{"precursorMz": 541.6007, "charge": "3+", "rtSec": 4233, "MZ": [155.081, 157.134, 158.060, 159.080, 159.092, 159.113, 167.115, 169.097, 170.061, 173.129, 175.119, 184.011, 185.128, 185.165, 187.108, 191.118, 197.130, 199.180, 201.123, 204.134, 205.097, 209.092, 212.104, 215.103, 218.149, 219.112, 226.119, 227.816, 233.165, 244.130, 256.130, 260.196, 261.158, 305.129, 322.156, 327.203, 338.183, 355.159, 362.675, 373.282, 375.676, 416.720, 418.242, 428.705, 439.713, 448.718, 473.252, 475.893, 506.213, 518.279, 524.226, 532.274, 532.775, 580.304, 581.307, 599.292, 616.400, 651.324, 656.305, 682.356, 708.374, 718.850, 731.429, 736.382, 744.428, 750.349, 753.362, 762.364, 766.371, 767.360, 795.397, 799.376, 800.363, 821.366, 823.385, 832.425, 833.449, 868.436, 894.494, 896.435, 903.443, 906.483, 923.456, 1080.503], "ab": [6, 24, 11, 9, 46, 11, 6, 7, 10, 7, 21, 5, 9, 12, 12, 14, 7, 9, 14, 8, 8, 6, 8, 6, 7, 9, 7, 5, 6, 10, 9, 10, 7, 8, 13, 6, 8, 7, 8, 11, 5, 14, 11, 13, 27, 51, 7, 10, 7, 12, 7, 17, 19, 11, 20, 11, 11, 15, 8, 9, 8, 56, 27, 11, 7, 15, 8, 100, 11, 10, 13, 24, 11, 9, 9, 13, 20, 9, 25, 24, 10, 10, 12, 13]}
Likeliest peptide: VSAERPDWTYTAAR (almost certain)
PTMs: none
Calculated mass: 1621.7849 Da
Error: -2.8 ppm
Intensity explained: 30%
Bonds covered: 8 of 13
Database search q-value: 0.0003
Protein match: Ribonucleoside-diphosphate reductase subunit alpha (nrdA, O66503)
Protein positions: 67-80
Species: Aquifex aeolicus
Measured neutral mass: 1621.780 Da
Residues whose order the peaks leave open: A3-R5, P6-D7, T11-A13
Fragment ions: 159.092 (imm. W) | 159.113 (a2) | 169.097 (b2-H2O) | 175.119 (y1) | 187.108 (b2) | 226.119 (internal TAA-H2O) | 244.130 (internal TAA) | 418.242 (y4) | 581.307 (y5) | 682.356 (y6) | 718.850 (y12^2+) | 753.362 (y13-H2O^2+) | 762.364 (y13^2+) | 868.436 (y7) | 1080.503 (y9)

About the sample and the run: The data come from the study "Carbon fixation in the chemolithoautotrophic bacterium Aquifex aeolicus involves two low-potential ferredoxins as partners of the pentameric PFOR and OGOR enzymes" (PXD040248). Sample origin: Aquifex aeolicus. Sample conditions: strain: VF5; material: cells; medium: SME mineral medium with thiosulfate under H2/CO2; time: late exponential phase; extract: total protein extract (5% SDS), S-Trap digestion. Digest: trypsin. Instrument: Q Exactive; fragmentation: HCD.